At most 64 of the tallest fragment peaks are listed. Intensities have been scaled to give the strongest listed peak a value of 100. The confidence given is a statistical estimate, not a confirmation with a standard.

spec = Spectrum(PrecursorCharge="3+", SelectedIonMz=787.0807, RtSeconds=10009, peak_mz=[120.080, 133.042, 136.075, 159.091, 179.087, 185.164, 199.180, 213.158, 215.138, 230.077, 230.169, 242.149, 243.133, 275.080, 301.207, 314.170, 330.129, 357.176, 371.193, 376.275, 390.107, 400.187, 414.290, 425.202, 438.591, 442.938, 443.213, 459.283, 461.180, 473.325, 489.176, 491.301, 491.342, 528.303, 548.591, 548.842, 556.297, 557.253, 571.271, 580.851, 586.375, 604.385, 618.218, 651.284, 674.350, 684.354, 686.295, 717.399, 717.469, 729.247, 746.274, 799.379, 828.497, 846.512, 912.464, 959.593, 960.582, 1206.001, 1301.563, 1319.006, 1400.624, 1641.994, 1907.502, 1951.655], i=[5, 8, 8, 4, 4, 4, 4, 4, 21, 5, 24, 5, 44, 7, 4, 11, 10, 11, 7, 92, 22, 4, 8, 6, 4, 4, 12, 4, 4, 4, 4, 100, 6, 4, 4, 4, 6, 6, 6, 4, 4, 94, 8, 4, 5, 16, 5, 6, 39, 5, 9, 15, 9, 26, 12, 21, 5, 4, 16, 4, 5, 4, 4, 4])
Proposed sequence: IEAELQDIC(+57.02)NDVLELLDK(+229.16) - very strong
Modifications: carbamidomethylation on C9 and a TMT 6/10/11-plex tag on K18
Formula: C99[13C]4H172N23[15N]O36S
Calculated mass: 2358.2191 Da
Mass error: +0.5 ppm
Explained intensity: 81%
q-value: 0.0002
Organism: Felis catus
Precursor neutral mass: 2358.220 Da
Order not shown by the fragments: I1-E2, C9-D11
Annotated peaks: C(cam) immonium 133.042 | VL-CO internal 185.164 | VL internal 213.158 | a(2) 215.138 | ND internal 230.077 | cleaved tag 230.169 | LQ internal 242.149 | b(2) 243.133 | C(+57.02)N internal 275.080 | b(3) 314.170 | EAE internal 330.129 | LQD internal 357.176 | ELQ internal 371.193 | y(1) 376.275 | C(+57.02)ND internal 390.107 | b(4)-H2O 425.202 | b(4) 443.213 | C(+57.02)NDV internal 489.176 | y(2) 491.301 | a(5) 528.303 | b(5) 556.297 | y(3)-H2O 586.375 | y(3) 604.385 | b(6) 684.354 | y(4) 717.469 | b(7) 799.379 | y(5)-H2O 828.497 | y(5) 846.512 | b(8) 912.464 | y(6) 959.593 | b(11) 1301.563 | b(12) 1400.624

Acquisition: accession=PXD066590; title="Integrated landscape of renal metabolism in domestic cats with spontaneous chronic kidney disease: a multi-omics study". The biological material was derived from Felis catus. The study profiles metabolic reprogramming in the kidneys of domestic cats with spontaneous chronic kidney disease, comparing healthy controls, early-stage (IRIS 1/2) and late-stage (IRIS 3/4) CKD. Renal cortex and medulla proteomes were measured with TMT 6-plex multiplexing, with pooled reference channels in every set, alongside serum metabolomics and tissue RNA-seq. Sample details: material: kidney cortex. The peptides result from digestion with trypsin. Which instrument? Orbitrap Fusion Lumos.